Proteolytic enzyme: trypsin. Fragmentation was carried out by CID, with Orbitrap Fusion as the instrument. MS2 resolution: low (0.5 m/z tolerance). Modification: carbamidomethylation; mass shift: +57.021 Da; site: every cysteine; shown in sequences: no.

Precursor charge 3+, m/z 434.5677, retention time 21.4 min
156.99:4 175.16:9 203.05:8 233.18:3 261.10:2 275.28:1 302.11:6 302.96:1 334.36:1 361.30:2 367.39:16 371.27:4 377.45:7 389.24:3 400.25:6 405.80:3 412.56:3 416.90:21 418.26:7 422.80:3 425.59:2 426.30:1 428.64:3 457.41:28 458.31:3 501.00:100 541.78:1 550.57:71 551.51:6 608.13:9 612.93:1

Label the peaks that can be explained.
175.16 [y1], 400.25 [y6^2], 457.41 [y8^2], 501.00 [y9^2], 550.57 [y10^2], 367.39 [y10^3], 608.13 [y11^2], 203.05 [b2], 302.11 [b3], 389.24 [b4], 422.80 [b9^2], 418.26 [a5]

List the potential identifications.
SDVSGGGKRPWR
Estimated confidence: confident, 99%
Other candidates: none close

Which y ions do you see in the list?
y1, y6, y8, y9, y10 and y11.

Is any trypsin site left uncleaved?
The missed-cleavage count is 1, with no cut after K8.

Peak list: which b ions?
b2, b3, b4 and b9.